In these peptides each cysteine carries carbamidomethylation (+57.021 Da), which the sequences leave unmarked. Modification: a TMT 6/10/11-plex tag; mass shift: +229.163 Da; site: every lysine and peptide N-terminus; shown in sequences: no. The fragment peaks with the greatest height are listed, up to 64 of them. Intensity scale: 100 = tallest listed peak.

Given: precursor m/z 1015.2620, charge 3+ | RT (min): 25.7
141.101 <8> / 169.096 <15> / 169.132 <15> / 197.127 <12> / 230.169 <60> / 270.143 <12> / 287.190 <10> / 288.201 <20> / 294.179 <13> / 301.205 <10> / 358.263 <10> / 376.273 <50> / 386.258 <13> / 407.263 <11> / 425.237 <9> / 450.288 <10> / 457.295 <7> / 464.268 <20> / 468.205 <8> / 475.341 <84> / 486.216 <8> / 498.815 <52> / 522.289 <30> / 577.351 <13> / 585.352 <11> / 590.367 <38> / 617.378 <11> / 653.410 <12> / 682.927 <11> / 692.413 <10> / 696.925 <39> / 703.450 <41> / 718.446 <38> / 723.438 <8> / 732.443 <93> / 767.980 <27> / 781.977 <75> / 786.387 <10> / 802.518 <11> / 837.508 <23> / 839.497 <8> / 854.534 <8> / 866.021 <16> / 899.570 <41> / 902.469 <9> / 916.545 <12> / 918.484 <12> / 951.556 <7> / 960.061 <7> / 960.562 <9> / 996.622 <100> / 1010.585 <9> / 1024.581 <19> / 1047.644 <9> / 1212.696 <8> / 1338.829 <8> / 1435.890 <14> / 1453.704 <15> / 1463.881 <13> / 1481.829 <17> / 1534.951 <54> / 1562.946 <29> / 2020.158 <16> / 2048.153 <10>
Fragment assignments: internal PA-CO 141.101 | internal PA 169.096 | internal VP-CO 169.132 | internal VP 197.127 | cleaved tag 230.169 | internal PAT 270.143 | b(1) 287.190 | internal PPV 294.179 | a(2) 358.263 | y(1) 376.273 | b(2) 386.258 | internal PPVL 407.263 | internal PVLD 425.237 | y(6)²⁺ 450.288 | b(3) 457.295 | y(2) 475.341 | internal PATSE 486.216 | y(7)²⁺ 498.815 | internal PPVLD 522.289 | b(5) 585.352 | y(3) 590.367 | b(11)²⁺ 653.410 | b(12)²⁺ 696.925 | y(4) 703.450 | b(13)-H2O²⁺ 723.438 | b(13)²⁺ 732.443 | b(14)²⁺ 781.977 | y(5) 802.518 | b(7)-NH3 837.508 | b(7) 854.534 | b(16)²⁺ 866.021 | y(6) 899.570 | b(17)²⁺ 916.545 | b(18)-NH3²⁺ 951.556 | b(18)²⁺ 960.061 | b(18)²⁺ isotope 960.562 | y(7) 996.622 | b(19)²⁺ 1024.581 | b(9)-NH3 1047.644 | y(9) 1212.696 | a(13) 1435.890 | b(13) 1463.881 | y(12) 1481.829 | a(14) 1534.951 | b(14) 1562.946 | a(19) 2020.158 | b(19) 2048.153
Best hit: GVAGALRPLLQSAVPATSEPPVLDVK (99%)
Elemental formula: C132[13C]8H237N33[15N]2O39 | Calculated monoisotopic mass: 3042.7847 Da | Precursor mass error: -6.7 ppm | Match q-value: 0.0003 | Precursor neutral mass: 3042.764 Da | Order taken from the database: G4-A5, L6-R7, P8-Q11, P15-A16

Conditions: They suggest casein labelled with tandem mass tags (TMT) and measured in four runs, possibly as a method or standard test. Digest: trypsin. Fragmentation | HCD.